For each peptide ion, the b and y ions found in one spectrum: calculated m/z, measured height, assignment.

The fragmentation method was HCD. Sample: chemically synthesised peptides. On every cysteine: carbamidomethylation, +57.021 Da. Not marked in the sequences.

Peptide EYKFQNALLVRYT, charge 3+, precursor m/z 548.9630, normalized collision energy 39
120.066 4 y(1)
283.129 10 y(2)
293.113 2 b(2)
326.195 2 y(5)++
421.208 3 b(3)
439.230 22 y(3)
538.298 71 y(4)
539.306 15 y(9)++
651.382 100 y(5)
696.335 2 b(5)
764.466 37 y(6)
810.378 2 b(6)
835.504 6 y(7)
881.415 3 b(7)
949.547 3 y(8)
1077.605 1 y(9)
1224.674 1 y(10)

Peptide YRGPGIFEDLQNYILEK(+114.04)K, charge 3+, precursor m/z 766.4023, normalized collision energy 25
147.113 13 y(1)
320.172 7 b(2)
372.734 2 y(5)++
377.193 2 b(3)
389.251 34 y(2)
396.214 5 b(7)++
454.266 5 y(6)++
460.735 6 b(8)++
511.287 8 y(7)++
518.248 40 b(9)++
518.293 19 y(3)
531.267 3 b(5)
574.790 28 b(10)++
631.377 99 y(4)
631.859 12 y(9)++
638.820 38 b(11)++
644.352 40 b(6)
689.372 6 y(10)++
695.841 53 b(12)++
744.461 100 y(5)
753.894 5 y(11)++
777.373 74 b(13)++
791.420 19 b(7)
827.428 7 y(12)++
833.915 21 b(14)++
890.457 10 b(15)++
907.525 52 y(6)
920.462 21 b(8)
954.978 5 b(16)++
989.518 5 y(16)++
1021.568 81 y(7)
1035.489 61 b(9)
1076.047 8 b(17)++
1148.573 32 b(10)
1149.626 40 y(8)
1262.710 4 y(9)
1276.632 16 b(11)
1377.737 5 y(10)
1390.675 8 b(12)
1506.780 2 y(11)
1553.738 3 b(13)

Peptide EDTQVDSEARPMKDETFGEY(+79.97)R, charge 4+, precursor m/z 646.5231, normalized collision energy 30
175.119 3 y(1)
245.077 15 b(2)
376.144 4 y(5)++
418.149 14 y(2)
547.191 4 y(3)
560.580 15 y(13)+++
566.249 12 b(10)++
573.251 4 b(5)
604.213 50 y(4)
632.605 37 y(15)+++
670.947 100 y(16)+++
703.970 92 y(17)+++
726.797 8 y(11)++
746.656 7 y(18)+++
751.281 31 y(5)
780.339 12 y(19)+++
804.847 5 y(12)++
840.366 13 y(13)++
852.329 17 y(6)
904.887 5 y(14)++
948.403 18 y(15)++
981.371 6 y(7)
1005.917 30 y(16)++
1055.451 15 y(17)++
1096.398 7 y(8)

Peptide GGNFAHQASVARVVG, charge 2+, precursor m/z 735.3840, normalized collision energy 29
229.093 30 b(3)
376.162 27 b(4)
501.314 24 y(5)
512.288 79 y(10)++
547.807 42 y(11)++
584.258 54 b(6)
598.800 46 b(12)++
621.341 24 y(12)++
648.334 72 b(13)++
678.363 34 y(13)++
687.415 43 y(7)
697.868 100 b(14)++
712.316 21 b(7)
758.452 82 y(8)
783.353 24 b(8)
886.510 97 y(9)
969.454 19 b(10)
1023.569 76 y(10)
1094.607 51 y(11)

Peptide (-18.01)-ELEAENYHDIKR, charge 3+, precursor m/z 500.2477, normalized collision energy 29
175.119 10 y(1)
208.653 10 y(3)++
225.123 27 b(2)
266.166 1 y(4)++
303.214 4 y(2)
334.696 12 y(5)++
354.166 24 b(3)
416.227 15 y(6)++
416.298 6 y(3)
425.203 5 b(4)
473.249 39 y(7)++
531.325 10 y(4)
537.770 44 y(8)++
573.289 100 y(9)++
637.810 34 y(10)++
668.384 11 y(5)
831.447 3 y(6)
945.490 2 y(7)

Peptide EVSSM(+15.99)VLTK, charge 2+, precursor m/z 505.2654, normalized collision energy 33
147.113 25 y(1)
229.118 14 b(2)
248.160 46 y(2)
304.178 1 y(5)++
347.694 9 y(6)++
361.245 35 y(3)
391.210 8 y(7)++
460.313 27 y(4)
607.348 29 y(5)
694.380 33 y(6)
781.412 100 y(7)
880.481 1 y(8)

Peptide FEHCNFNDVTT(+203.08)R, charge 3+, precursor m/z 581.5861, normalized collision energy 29
175.119 18 y(1)
277.118 7 b(2)
414.177 78 b(3)
479.246 6 y(2)
532.698 27 b(8)++
574.208 24 b(4)
580.294 100 y(3)
679.362 34 y(4)
688.251 29 b(5)
794.389 44 y(5)
835.319 31 b(6)
908.432 22 y(6)
1064.389 45 b(8)
1163.458 8 b(9)

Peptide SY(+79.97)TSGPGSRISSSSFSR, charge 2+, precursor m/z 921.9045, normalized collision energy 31
175.119 49 y(1)
262.151 21 y(2)
331.069 32 b(2)
409.219 14 y(3)
432.117 9 b(3)
496.251 22 y(4)
513.770 4 y(9)++
557.286 24 y(10)++
583.283 15 y(5)
585.797 9 y(11)++
634.323 97 y(12)++
662.834 100 y(13)++
670.315 25 y(6)
706.350 56 y(14)++
756.874 44 y(15)++
757.348 65 y(7)
870.432 35 y(8)
973.378 29 b(9)
1086.462 27 b(10)
1113.565 6 y(10)
1668.690 6 b(16)

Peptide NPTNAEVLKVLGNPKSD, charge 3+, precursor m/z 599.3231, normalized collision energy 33
134.045 51 y(1)
212.103 33 b(2)
221.077 28 y(2)
313.151 13 b(3)
349.172 10 y(3)
365.690 5 y(7)++
446.225 100 y(4)
479.272 33 y(9)++
498.231 8 b(5)
533.798 3 b(10)++
535.814 31 y(10)++
560.267 15 y(5)
585.348 41 y(11)++
617.289 87 y(6)
618.851 8 b(12)++
627.273 8 b(6)
649.869 41 y(12)++
675.872 8 b(13)++
685.388 33 y(13)++
726.342 10 b(7)
730.373 69 y(7)
742.409 41 y(14)++
792.933 33 y(15)++
829.441 51 y(8)
831.962 38 b(16)++
839.426 8 b(8)
841.460 10 y(16)++
957.536 18 y(9)
1070.620 10 y(10)
1169.689 5 y(11)
1236.695 5 b(12)
1298.731 3 y(12)

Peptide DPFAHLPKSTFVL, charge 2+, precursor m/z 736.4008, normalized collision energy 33
132.102 13 y(1)
213.087 36 b(2)
231.170 32 y(2)
360.155 56 b(3)
378.239 2 y(3)
396.237 7 y(7)++
431.193 40 b(4)
453.745 6 b(8)++
497.261 7 b(9)++
521.308 7 y(9)++
547.785 11 b(10)++
556.827 6 y(10)++
566.318 53 y(5)
568.251 57 b(5)
621.319 18 b(11)++
630.361 5 y(11)++
670.854 12 b(12)++
678.887 29 y(12)++
681.336 100 b(6)
694.413 5 y(6)
778.388 6 b(7)
791.466 62 y(7)
904.550 17 y(8)
906.483 7 b(8)
993.515 4 b(9)
1041.609 18 y(9)
1094.563 4 b(10)
1112.646 8 y(10)
1241.631 8 b(11)
1259.715 1 y(11)